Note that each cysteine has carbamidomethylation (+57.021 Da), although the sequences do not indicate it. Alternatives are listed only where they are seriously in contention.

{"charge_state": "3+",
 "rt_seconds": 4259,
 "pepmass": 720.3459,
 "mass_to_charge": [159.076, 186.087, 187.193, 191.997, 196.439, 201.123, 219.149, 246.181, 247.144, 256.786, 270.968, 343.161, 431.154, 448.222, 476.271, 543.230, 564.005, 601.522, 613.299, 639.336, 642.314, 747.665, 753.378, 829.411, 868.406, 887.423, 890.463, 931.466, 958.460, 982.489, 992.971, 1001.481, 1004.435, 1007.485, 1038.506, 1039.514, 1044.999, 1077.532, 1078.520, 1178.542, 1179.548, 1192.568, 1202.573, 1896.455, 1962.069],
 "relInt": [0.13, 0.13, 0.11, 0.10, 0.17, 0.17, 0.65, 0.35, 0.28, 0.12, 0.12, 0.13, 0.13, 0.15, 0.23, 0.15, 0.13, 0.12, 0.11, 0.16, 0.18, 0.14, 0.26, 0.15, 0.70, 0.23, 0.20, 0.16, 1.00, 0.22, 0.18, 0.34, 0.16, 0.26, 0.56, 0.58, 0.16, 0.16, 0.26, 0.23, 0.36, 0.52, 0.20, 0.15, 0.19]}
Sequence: ASGTGRELGEYGLDNYTEVK, probability 99%
Modifications: none | Molecular formula: C92H143N25O35 | Monoisotopic mass: 2158.0178 Da | Mass error: -0.9 ppm | Backbone bonds with an ion: 10 of 19 | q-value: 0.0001 | Order not shown by the fragments: A1-S2, G3-G9, T17-E18, V19-K20
Interpreted peaks: y2 at 246.181 | y4 at 476.271 | y5 at 639.336 | y6 at 753.378 | y7 at 868.406 | y9 at 1038.506 | b2 at 159.076 | b9 at 829.411 | b10 at 958.460 | b12 at 1178.542 | int LDN at 343.161 | y9 isotope at 1039.514

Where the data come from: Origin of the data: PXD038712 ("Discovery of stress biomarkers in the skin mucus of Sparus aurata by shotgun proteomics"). The sample was prepared from Sparus aurata. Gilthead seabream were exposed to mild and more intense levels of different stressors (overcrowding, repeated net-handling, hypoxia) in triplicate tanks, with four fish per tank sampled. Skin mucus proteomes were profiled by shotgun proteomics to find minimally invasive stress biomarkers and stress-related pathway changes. Experimental condition: material: skin mucus; treatment: hypoxia. The protein sample was treated with trypsin for digestion. Mass spectrometer used: Q Exactive.